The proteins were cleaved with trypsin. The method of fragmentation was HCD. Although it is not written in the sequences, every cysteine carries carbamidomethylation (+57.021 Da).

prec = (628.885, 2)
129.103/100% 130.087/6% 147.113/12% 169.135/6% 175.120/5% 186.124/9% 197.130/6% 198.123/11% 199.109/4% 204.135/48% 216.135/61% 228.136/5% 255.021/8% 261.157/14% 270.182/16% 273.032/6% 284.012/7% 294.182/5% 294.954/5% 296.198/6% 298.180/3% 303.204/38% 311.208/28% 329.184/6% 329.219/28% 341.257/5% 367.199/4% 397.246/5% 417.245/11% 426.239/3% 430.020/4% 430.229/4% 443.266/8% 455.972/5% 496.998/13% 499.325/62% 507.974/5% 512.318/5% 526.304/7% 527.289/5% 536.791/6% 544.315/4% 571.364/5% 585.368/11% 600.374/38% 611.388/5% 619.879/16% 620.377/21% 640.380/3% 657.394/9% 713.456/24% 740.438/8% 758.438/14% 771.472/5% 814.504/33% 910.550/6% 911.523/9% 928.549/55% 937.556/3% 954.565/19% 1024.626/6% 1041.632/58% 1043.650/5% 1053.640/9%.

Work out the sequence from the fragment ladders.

Neutral precursor mass: 1255.755 Da, from m/z 628.885 at charge 2+.

y series, read from the C-terminus, beginning at water plus a proton (19.018):
y1 147.113: +128.095 = K
y2 204.135: +57.022 = G
y3 303.204: +99.069 = V
y5 499.325: +196.121 = a mass that would fit P + V
y6 600.374: +101.049 = T
y7 713.456: +113.082 = L/I
y8 814.504: +101.048 = T
y9 928.549: +114.045 = N
y10 1041.632: +113.083 = L/I
From the final y ion to the whole peptide (MH+): 215.13 = a mass that would fit K + S

The b series is read from the N-terminus and starts from a proton (1.007):
b2 216.135: +215.128 = a mass that would fit K + S
b3 329.219: +113.084 = L/I
b4 443.266: +114.047 = N
b5 544.315: +101.049 = T
b6 657.394: +113.079 = L/I
b7 758.438: +101.044 = T
b9 954.565: +196.127 = a mass that would fit P + V
b10 1053.640: +99.075 = V
Going from the last b ion to the whole peptide (MH+ minus water): 185.11 = a mass that would fit G + K

Partial sequence: (215.128 Da)LNTLT(196.127 Da)VGK. L is written for L/I.

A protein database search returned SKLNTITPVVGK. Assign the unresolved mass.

SK weighs 215.127, for the gap of 215.128.
PV weighs 196.121, for the gap of 196.127.
Peptide mass: 1255.750 Da (calculated).

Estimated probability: 99%
What each peak is: y1-H2O = 129.103, y1-NH3 = 130.087, y1 = 147.113, internal PV-CO = 169.135, y2-H2O = 186.124, internal PV = 197.130, b2-H2O = 198.123, b2-NH3 = 199.109, y2 = 204.135, b2 = 216.135, internal LN = 228.136, internal PVV = 296.198, internal TPV = 298.180, y3 = 303.204, b3-H2O = 311.208, internal LNT = 329.184, b3 = 329.219, internal TPVV = 397.246, b4-NH3 = 426.239, internal NTIT = 430.229, b4 = 443.266, y5 = 499.325, y10-H2O++ = 512.318, b5-H2O = 526.304, b5-NH3 = 527.289, b5 = 544.315, y11++ = 585.368, y6 = 600.374, precursor-H2O++ = 619.879, precursor-NH3++ = 620.377, b6 = 657.394, y7 = 713.456, b7-H2O = 740.438, b7 = 758.438, y8 = 814.504, y9-NH3 = 911.523, y9 = 928.549, b9 = 954.565, y10 = 1041.632, b10 = 1053.640